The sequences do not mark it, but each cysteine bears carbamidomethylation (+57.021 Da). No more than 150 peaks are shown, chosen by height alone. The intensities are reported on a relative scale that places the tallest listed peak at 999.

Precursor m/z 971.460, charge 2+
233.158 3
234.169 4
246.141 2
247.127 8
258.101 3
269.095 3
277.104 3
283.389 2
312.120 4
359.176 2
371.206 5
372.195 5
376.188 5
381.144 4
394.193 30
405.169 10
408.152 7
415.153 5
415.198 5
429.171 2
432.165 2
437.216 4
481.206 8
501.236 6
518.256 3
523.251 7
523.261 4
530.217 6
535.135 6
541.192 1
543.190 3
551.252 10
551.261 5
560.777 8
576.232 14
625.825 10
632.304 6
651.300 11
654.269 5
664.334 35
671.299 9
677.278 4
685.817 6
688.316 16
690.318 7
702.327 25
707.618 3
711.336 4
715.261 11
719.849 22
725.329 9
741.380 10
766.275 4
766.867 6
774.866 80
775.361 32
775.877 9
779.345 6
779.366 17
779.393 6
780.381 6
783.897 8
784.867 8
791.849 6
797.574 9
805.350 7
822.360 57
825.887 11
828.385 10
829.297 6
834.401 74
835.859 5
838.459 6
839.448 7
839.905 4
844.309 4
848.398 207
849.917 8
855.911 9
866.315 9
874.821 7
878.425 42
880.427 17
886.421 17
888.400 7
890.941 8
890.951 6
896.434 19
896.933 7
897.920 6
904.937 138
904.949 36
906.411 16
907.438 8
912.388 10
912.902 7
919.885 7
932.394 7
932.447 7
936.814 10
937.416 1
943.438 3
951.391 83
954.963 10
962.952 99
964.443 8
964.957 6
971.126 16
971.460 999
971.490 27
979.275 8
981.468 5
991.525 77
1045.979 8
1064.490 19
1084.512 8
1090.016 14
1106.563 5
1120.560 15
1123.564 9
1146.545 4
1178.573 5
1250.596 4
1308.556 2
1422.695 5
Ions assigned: 1064.490 (y10); 886.421 (y16²⁺); 437.216 (b4); 551.261 (b5); 664.334 (b6); 779.366 (b7); 878.425 (b8); 1106.563 (b10); 906.411 (y17-NH3²⁺); 1146.545 (b11-NH3); 523.261 (a5); 962.952 (p-NH3²⁺); 971.460 (p²⁺)
Call: LGEHNIDVVEGGEQFIDA - 30%; else none of these - 70%
Measured neutral mass: 1940.905 Da

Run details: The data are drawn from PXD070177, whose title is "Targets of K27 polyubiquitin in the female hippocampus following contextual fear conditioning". Organism: Rattus norvegicus. Sample details: strain: Sprague-Dawley; material: dorsal hippocampus CA1; extract: K27 polyubiquitin immunoprecipitation; sex: female. Enzyme: trypsin. Instrument for these spectra: Bruker Daltonics timsTOF series.